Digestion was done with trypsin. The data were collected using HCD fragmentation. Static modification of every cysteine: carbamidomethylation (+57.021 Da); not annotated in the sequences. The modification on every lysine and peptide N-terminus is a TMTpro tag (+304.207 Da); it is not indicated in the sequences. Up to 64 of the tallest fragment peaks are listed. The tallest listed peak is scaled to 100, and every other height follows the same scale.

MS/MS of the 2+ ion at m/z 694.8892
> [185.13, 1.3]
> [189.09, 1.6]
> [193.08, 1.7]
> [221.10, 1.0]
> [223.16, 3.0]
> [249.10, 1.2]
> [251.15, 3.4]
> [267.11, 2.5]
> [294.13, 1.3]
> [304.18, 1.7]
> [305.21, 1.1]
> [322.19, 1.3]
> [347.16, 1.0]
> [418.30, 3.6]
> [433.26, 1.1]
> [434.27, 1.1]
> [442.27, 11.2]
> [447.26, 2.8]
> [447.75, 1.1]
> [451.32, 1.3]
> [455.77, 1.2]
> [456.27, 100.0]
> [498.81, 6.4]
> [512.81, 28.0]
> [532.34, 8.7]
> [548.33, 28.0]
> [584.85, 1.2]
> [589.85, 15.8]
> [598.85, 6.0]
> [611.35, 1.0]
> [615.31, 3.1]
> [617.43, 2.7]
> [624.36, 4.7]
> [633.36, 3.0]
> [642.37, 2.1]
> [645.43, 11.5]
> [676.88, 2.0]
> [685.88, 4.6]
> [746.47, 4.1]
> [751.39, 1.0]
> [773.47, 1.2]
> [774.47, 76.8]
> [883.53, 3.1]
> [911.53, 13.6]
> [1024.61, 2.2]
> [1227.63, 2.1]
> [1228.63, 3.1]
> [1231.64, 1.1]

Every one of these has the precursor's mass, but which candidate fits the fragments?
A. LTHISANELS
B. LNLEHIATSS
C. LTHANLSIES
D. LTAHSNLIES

Answer: B

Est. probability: 0.99
Peak identities: 456.27 (b5²⁺); 774.47 (b4); 548.33 (b7²⁺); 512.81 (b6²⁺); 589.85 (b8-H2O²⁺); 911.53 (b5); 645.43 (b3); 532.34 (b2); 598.85 (b8²⁺); 685.88 (parent-H2O²⁺); 746.47 (a4); 418.30 (b1); 251.15 (int. HI); 883.53 (a5); 615.31 (y6); 223.16 (int. HI-CO); 633.36 (b9-H2O²⁺); 447.26 (b5-H2O²⁺); 617.43 (a3); 267.11 (int. EH); 1024.61 (b6); 642.37 (b9²⁺); 193.08 (y2); 189.09 (int. TS); 322.19 (int. HIA); 294.13 (y3); 185.13 (int. IA); 249.10 (int. EH-H2O); 305.21 (intact tag); 447.75 (b5-NH3²⁺); 347.16 (y4-H2O)